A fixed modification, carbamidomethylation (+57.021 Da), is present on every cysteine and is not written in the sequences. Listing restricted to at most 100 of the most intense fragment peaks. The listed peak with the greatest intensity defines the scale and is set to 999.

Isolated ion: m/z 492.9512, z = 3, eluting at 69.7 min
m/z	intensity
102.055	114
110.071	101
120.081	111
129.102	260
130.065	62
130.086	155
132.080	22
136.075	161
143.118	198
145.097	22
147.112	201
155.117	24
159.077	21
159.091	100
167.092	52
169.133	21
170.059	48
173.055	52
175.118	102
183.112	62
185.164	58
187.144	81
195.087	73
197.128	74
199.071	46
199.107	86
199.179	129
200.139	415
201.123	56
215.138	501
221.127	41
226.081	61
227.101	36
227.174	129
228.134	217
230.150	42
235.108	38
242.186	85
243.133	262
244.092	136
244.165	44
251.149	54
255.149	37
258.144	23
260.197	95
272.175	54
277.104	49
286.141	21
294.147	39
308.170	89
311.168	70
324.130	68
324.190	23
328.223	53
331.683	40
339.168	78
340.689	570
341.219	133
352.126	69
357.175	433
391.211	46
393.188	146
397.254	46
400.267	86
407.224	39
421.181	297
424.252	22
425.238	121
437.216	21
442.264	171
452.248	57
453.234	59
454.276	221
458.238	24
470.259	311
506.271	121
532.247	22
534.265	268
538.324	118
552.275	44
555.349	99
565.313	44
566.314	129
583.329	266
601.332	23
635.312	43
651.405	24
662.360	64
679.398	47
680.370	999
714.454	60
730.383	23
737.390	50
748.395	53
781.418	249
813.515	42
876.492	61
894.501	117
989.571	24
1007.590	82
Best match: LENILLTPEGHIK
Confidence: 0.99
Competing matches: -
Modified residues: none | Chemical formula: C67H113N17O20 | Precursor error: -2.0 ppm | Matched intensity: 70% | Taxon: Saccharomyces cerevisiae | Measured neutral mass: 1475.832 Da | Residues the ladder does not order: L1-E2, P8-E9
Fragment annotation:
680.370	y6
340.689	y6^2
215.138	a2
357.175	b3
200.139	internal-NI-CO
470.259	b4
421.181	internal-PEGH
534.265	internal-PEGHI
243.133	b2
129.102	y1-H2O
781.418	y7
454.276	y4
228.134	internal-NI
147.112	y1
442.264	a4
130.086	y1-NH3
244.092	internal-EN
341.219	internal-NIL
227.174	internal-IL
566.314	b5-NH3
199.179	internal-IL-CO
894.501	y8
102.055	imm(E)
110.071	imm(H)
260.197	y2
308.170	internal-GHI
199.107	internal-TP
242.186	y2-H2O
1007.590	y9
339.168	b3-H2O
195.087	internal-GH
324.130	internal-EGH
662.360	y6-H2O
226.081	internal-EN-H2O
876.492	y8-H2O
453.234	b4-NH3
452.248	b4-H2O
251.149	internal-HI
328.223	internal-LLT
167.092	internal-GH-CO
679.398	b6-NH3
391.211	y7^2
397.254	y3
331.683	y6-H2O^2
227.101	internal-PE
989.571	y9-H2O
437.216	internal-EGHI

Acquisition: The analysed material came from Saccharomyces cerevisiae. Benchmark study testing how statistical analysis affects the detection of differentially abundant proteins in label-free LC-MS/MS. Four samples with a constant yeast tryptic digest background were spiked with six proteins at different known amounts, and each sample was analysed in three acquisitions. This project holds the OpenMS analysis exported to mzTab. The protein sample was treated with trypsin for digestion. Instrument used: Q Exactive. Fragmentation used: HCD.